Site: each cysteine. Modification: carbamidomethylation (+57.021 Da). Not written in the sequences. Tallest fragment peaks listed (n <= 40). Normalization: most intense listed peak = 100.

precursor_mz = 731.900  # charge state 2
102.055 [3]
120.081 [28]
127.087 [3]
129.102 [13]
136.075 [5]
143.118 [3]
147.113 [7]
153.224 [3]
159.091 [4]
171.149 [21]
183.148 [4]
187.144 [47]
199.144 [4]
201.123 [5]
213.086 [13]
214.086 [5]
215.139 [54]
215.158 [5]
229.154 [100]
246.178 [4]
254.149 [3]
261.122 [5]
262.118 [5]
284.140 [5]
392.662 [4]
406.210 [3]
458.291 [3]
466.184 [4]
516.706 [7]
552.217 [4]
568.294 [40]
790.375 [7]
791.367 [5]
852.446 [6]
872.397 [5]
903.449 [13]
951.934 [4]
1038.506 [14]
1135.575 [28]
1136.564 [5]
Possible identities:
* TILPWDYQTVVK, probability 0.99
Modified residues: none; Molecular formula: C70H107N15O19; Monoisotopic mass: 1461.7868 Da; Backbone bonds with an ion: 5 of 11; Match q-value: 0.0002; Observed mass: 1461.785 Da
Peak annotations: y1-H2O (129.102), Y immonium (136.075), y1 (147.113), W immonium (159.091), int(VV-CO) (171.149), a2 (187.144), int(VV) (199.144), int(TV) (201.123), b2 (215.139), y2-NH3 (229.154), y2 (246.178), int(PW) (284.140), y9(2+) (568.294), y7 (852.446), y9 (1135.575)

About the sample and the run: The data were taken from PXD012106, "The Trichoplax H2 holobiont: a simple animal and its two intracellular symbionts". The biological material was derived from Trichoplax sp. H2. Recorded for this sample: material: whole animals. Enzyme: trypsin. MS/MS on Q Exactive, fragmentation by HCD.